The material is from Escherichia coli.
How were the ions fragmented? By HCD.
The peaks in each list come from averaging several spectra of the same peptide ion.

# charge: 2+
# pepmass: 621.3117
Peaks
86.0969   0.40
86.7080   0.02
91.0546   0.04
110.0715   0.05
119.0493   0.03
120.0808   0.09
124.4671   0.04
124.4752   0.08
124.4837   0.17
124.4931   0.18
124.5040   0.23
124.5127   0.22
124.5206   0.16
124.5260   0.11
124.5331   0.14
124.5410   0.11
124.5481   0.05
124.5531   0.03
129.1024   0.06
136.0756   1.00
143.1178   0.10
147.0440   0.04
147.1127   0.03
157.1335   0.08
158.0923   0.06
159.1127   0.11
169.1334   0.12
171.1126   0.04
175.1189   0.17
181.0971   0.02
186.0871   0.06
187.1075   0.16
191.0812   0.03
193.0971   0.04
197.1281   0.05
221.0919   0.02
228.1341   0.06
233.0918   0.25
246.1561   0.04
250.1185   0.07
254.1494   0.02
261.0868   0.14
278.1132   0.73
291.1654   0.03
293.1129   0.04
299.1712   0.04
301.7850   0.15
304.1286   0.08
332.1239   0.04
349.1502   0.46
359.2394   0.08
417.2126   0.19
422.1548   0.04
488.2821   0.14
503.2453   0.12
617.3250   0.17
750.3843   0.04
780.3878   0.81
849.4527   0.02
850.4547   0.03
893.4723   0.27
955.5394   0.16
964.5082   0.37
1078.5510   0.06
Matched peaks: 175.1189 -> y1 +R, 246.1561 -> y2 +A, 359.2394 -> y3 +L, 488.2821 -> y4 +E, 617.3250 -> y5 +E, 780.3878 -> y6 +Y, 893.4723 -> y7 +I, 964.5082 -> y8 +A, 1078.5510 -> y9 +N, 278.1132 -> b2 +YN, 349.1502 -> b3 +A, 158.0923 -> y1-NH3, 261.0868 -> b2-NH3, 332.1239 -> b3-NH3, 250.1185 -> a2, 186.0871 -> internal NA, 293.1129 -> internal YE, 299.1712 -> internal NAI, 422.1548 -> internal YEE, 86.0969 -> imm L/I, 136.0756 -> imm Y
Potential peptides:
1. YNAIYEELAR | 99%
Modifications: none; Explained intensity: 58%; Cleavages seen: 9 of 9; Residues whose order the peaks leave open: none